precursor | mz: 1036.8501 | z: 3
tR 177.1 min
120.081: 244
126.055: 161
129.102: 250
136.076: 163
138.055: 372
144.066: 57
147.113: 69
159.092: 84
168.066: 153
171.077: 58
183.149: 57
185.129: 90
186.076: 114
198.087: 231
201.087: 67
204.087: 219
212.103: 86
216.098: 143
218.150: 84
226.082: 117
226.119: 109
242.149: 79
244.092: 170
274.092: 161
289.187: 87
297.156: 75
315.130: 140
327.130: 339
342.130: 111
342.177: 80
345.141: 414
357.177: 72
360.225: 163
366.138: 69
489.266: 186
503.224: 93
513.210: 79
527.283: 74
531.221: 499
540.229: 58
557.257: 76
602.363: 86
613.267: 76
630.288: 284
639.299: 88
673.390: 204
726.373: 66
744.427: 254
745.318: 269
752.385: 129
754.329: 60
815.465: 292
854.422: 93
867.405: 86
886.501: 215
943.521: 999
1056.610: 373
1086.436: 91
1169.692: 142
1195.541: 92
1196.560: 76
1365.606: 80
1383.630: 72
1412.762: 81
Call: unidentified

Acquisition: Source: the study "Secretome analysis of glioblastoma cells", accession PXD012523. The sample was taken from Homo sapiens. The study asks which proteins glioblastoma cells secrete under hypoxia in a PERK-dependent way. Conditioned serum-free media from LN308 cells were collected after 72 h under hypoxia or normoxia, with or without the PERK inhibitor GSK2606414, and analysed by label-free shotgun proteomics. Sample conditions: strain: LN308 glioblastoma cell line; material: conditioned medium (secretome); medium: serum-free DMEM; extract: ethanol-precipitated proteins, tryptic digest. Cleaved with trypsin. The peptides were measured on Q Exactive.